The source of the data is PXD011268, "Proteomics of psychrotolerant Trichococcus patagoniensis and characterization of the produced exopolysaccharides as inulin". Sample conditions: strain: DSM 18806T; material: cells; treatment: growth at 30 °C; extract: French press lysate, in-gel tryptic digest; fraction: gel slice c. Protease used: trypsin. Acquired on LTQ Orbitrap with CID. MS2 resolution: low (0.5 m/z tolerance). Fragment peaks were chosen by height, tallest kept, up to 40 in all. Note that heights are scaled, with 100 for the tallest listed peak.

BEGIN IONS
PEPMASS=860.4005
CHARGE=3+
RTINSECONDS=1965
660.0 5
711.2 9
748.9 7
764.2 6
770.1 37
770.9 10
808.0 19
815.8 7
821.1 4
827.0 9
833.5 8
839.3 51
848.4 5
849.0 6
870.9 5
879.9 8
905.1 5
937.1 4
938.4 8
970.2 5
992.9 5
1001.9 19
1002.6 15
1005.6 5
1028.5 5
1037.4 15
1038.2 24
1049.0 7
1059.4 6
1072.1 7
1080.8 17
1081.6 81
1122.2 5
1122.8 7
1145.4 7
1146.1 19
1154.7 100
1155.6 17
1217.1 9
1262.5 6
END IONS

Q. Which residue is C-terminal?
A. K = lysine.

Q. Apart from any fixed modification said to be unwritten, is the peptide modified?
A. Affirmative: oxidation on M22.

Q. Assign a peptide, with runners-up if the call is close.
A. TGIFSAEDEKALEEGSGFSSKM[Oxidation]DK, probability 0.99

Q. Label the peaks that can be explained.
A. 711.2 [y6], 770.1 [y21+++], 808.0 [y22+++], 827.0 [y23+++], 879.9 [y16++], 1001.9 [y18++], 1037.4 [y19++], 1059.4 [y10], 1080.8 [y20++], 1154.7 [y21++], 1217.1 [b23++], 1262.5 [b12]